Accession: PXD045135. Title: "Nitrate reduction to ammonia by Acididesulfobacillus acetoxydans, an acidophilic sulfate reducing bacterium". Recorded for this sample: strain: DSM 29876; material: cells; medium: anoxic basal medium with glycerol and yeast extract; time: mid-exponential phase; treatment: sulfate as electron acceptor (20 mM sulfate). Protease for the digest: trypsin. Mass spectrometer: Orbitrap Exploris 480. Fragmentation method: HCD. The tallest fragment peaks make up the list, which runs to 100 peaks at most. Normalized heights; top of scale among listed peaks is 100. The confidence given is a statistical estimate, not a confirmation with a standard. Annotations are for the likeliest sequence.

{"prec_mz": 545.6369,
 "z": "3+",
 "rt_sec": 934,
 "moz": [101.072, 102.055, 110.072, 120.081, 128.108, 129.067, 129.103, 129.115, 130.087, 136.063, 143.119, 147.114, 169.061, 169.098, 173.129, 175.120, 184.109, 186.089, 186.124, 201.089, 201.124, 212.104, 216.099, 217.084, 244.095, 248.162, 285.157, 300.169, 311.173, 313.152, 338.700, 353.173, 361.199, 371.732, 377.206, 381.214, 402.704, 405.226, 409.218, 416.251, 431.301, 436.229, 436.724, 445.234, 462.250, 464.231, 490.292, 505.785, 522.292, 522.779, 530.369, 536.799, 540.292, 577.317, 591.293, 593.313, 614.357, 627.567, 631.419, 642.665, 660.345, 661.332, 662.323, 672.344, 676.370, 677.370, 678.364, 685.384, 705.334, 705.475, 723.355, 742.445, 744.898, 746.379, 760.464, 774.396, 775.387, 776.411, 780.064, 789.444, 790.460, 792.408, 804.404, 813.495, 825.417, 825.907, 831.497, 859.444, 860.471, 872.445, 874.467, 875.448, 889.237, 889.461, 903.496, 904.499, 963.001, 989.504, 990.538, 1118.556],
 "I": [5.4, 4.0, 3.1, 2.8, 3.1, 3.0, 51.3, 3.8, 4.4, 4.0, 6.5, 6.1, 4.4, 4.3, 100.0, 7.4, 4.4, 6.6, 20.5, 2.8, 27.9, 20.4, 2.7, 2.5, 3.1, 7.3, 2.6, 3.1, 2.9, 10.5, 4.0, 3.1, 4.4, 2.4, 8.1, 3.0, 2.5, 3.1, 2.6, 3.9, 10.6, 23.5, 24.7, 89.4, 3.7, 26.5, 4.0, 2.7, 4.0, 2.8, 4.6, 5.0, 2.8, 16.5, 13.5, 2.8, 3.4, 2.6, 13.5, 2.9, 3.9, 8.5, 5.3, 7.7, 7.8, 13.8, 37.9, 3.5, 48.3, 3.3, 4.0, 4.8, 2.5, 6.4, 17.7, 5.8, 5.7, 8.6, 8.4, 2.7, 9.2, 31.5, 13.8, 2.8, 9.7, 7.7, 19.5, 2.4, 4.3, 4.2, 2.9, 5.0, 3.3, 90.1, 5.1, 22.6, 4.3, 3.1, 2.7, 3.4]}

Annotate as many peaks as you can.
147.114 (y1 +K), 431.301 (y4 +GKV), 530.369 (y5 +V), 631.419 (y6 +T), 760.464 (y7 +E), 831.497 (y8 +A), 416.251 (y8++), 405.226 (b3 +RFT), 462.250 (b4 +G), 591.293 (b5 +E), 705.334 (b6 +N), 353.173 (b6++), 804.404 (b7 +V), 402.704 (b7++), 875.448 (b8 +A), 744.898 (b14++), 129.103 (y1-H2O), 130.087 (y1-NH3), 742.445 (y7-H2O), 371.732 (y7-H2O++), 813.495 (y8-H2O), 129.115 (a1), 776.411 (a7), 102.055 (imm. E), 120.081 (imm. F)

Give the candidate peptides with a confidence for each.
RFTGENVAETVGKVK
Certainty: secure
Could also be: -
Probably mixed in: GKNIWLETK (2+, m/z 544.81): 186.124 (b2), 248.162 (y2), 300.169 (b3), 377.206 (y3), 490.292 (y4), 676.370 (y5), 903.496 (y7)